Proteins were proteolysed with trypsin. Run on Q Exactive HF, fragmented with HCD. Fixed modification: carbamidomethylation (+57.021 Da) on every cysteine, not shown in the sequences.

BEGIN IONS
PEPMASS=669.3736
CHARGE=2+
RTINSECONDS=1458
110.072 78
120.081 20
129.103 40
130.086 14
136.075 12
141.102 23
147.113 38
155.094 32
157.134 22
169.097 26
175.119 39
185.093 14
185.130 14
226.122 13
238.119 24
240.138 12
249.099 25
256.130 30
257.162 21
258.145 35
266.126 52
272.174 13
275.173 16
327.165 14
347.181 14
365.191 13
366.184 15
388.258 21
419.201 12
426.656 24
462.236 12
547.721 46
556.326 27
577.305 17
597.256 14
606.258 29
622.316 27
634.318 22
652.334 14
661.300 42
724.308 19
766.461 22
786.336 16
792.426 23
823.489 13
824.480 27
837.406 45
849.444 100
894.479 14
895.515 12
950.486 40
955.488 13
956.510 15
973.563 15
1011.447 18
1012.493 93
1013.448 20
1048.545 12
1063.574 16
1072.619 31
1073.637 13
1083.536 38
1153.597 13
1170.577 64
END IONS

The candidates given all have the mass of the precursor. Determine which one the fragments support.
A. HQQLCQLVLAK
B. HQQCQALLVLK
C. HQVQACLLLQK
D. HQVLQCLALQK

C

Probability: 99%
Peak annotations: 110.07: immonium H, 129.10: y1-H2O, 130.09: y1-NH3, 147.11: y1, 249.10: b2-NH3, 257.16: y2-H2O, 258.15: y2-NH3, 266.13: b2, 275.17: y2, 347.18: b3-H2O, 365.19: b3, 388.26: y3, 419.20: b7^2+, 724.31: b6, 837.41: b7, 950.49: b8, 956.51: y8-NH3, 973.56: y8, 1063.57: b9, 1072.62: y9